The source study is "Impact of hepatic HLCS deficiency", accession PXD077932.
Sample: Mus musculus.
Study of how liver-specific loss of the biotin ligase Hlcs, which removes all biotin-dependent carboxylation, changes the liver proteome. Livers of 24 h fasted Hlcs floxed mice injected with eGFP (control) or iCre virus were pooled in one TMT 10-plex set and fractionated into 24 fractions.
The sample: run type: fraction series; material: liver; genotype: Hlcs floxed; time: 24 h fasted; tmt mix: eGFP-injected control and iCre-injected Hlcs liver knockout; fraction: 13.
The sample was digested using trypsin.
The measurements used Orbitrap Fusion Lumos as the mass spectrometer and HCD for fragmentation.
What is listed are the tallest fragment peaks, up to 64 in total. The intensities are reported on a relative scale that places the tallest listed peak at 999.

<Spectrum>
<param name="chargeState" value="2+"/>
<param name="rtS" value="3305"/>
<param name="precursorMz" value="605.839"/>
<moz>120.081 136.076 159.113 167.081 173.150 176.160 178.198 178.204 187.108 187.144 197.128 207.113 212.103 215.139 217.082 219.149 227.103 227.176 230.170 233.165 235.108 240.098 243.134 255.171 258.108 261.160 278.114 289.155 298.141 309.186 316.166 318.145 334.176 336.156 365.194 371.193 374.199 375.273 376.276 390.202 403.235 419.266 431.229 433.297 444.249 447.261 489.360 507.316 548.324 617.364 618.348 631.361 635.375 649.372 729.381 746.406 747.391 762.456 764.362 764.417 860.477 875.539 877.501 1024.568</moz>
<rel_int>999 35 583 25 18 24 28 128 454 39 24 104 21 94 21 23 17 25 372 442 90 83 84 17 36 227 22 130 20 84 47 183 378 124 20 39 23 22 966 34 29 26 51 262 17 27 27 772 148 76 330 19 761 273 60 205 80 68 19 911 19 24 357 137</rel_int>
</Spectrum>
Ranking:
* SVFLEQMK(tmt): confident
Molecular formula: C52[13C]4H92N11[15N]O15S
Bond coverage: 6 of 7
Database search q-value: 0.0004
Source protein: eIF5-mimic protein 2 (Bzw1, Q9CQC6)
Organism: Mus musculus
Neutral mass: 1209.663 Da
Residues the ladder does not order: S1-V2
Labelled peaks:
- 376.28: y1
- 507.32: y2
- 635.38: y3
- 764.42: y4
- 877.50: y5
- 1024.57: y6
- 187.11: b2
- 334.18: b3
- 447.26: b4
- 617.36: y3-H2O
- 618.35: y3-NH3
- 746.41: y4-H2O
- 747.39: y4-NH3
- 374.20: y4-NH3++
- 860.48: y5-NH3
- 316.17: b3-H2O
- 159.11: a2
- 419.27: a4
- 215.14: int LE-CO
- 233.17: int FL-CO
- 240.10: int EQ-H2O
- 243.13: int LE
- 258.11: int EQ
- 261.16: int FL
- 371.19: int LEQ
- 390.20: int FLE
- 120.08: imm. F
- 230.17: whole tag